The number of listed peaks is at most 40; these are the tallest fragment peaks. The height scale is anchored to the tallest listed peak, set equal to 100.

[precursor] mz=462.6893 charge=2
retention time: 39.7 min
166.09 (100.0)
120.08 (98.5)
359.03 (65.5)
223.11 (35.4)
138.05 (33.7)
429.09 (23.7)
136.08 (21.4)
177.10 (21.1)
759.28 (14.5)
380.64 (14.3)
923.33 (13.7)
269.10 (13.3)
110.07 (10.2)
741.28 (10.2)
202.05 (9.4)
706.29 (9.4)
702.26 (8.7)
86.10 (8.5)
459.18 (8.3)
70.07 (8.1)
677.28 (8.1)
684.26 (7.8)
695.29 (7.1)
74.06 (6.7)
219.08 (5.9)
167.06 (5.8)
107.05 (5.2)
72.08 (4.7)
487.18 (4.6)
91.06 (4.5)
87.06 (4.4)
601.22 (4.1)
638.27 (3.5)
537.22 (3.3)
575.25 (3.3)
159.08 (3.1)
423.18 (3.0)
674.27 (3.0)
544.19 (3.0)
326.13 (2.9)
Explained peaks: {"y1+": 166.09, "y2+": 223.11, "y6+": 575.25, "y7+": 706.29, "b2+": 219.08, "b4+": 487.18, "b5+": 544.19, "b6+": 601.22, "b7+": 702.26, "b8+": 759.28, "b4-CH4SO+": 423.18, "b6-CH4SO+": 537.22, "b7-CH4SO+": 638.27, "b7-H2O+": 684.26, "b8-CH4SO+": 695.29, "b8-H2O+": 741.28, "a4+": 459.18, "a7+": 674.27, "int GT": 159.08, "int MH": 269.10, "immonium T": 74.06, "immonium H": 110.07, "immonium F": 120.08}
Sequences that fit: {"AM(ox)MHGGTGF": "99%"}
Modifications: oxidation on M2
Chemical formula: C38H57N11O12S2
Error: +1.2 ppm
Matched intensity: 59%
Cleavages seen: 7 of 8
Protein: Poly(rC)-binding protein 1 (PCBP1, Q15365)
Organism: Homo sapiens

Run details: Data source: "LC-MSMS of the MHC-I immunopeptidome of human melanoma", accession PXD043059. Organism(s): Homo sapiens. Recorded for this sample: extract: MHC class I immunoprecipitated peptides. Protease: none. Tandem mass spectra were obtained on orbitrap.